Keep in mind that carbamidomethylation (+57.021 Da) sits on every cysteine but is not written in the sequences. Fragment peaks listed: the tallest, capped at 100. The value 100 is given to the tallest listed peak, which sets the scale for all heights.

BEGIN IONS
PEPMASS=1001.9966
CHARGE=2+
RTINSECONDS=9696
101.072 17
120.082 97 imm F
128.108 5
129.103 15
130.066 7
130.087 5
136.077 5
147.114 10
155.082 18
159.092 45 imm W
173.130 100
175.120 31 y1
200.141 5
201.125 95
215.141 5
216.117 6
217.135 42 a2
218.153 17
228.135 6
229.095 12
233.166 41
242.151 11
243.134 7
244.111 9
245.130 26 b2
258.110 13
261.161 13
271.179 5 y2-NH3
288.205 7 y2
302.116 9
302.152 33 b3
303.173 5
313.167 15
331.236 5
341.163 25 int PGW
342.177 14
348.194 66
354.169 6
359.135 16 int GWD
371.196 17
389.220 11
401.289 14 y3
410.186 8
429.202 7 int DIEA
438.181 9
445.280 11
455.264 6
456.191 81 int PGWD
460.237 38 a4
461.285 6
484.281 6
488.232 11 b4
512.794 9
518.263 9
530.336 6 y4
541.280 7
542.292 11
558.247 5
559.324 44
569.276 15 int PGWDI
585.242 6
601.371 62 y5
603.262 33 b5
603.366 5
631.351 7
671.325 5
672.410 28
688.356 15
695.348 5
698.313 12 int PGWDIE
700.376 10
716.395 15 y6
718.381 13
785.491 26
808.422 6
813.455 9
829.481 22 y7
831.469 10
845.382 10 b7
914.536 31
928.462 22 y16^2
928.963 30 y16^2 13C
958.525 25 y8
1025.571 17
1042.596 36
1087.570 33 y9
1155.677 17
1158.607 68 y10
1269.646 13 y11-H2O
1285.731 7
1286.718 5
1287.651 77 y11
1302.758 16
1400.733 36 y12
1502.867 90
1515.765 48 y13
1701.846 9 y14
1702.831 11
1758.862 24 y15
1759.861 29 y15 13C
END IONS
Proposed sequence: FPGWDIEAEELDAELLR
Assignment confidence: 0.99
Also possible: none in contention
Modified residues: none
Calculated mass: 2001.9684 Da
Mass error: +5.1 ppm
Share of listed intensity explained: 50%
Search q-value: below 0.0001
From protein: Large ribosomal subunit protein uL18 (RPL5, Q5AGZ7)
Location: 180-196
Species: Candida albicans
Neutral mass: 2001.979 Da

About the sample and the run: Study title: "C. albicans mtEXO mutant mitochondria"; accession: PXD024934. Species of origin: Candida albicans. Sample details: material: isolated mitochondria; extract: FASP trypsin digest. Enzyme used for proteolysis: trypsin. Mass spectrometer LTQ Orbitrap Elite, fragmentation HCD.